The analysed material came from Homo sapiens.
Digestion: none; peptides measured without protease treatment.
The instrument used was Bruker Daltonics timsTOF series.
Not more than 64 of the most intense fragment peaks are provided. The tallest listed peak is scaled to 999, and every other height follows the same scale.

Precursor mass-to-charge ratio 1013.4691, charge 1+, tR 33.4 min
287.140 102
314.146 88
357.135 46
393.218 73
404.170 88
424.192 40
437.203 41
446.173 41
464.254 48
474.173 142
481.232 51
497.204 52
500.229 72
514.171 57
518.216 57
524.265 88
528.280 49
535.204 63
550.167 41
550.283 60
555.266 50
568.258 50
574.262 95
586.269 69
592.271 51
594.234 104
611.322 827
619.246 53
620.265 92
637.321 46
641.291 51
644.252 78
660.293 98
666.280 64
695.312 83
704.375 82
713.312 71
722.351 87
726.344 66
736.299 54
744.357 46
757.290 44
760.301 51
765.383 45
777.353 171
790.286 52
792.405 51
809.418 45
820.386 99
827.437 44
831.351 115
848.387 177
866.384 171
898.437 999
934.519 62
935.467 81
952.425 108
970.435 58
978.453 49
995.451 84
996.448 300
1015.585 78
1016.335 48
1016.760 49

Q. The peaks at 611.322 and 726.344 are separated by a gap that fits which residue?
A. The peaks are 115.022 apart, matching aspartate (D) with residue mass 115.027.

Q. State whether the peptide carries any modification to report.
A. No.

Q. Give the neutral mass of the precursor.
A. It is 1012.462 Da, since (m/z − 1.00728) × 1 gives that value.

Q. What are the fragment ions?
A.
393.218,y3
611.322,y5
726.344,y6
827.437,y7
898.437,y8
474.173,b5
777.353,b7
848.387,b8
809.418,y7-H2O
760.301,b7-NH3
831.351,b8-NH3
820.386,a8
995.451,p-H2O
996.448,p-NH3

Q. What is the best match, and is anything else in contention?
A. DATDAFRAF (99%)

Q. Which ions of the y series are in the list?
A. y3, y5, y6, y7 and y8.

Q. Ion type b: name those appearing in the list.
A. b5, b7 and b8.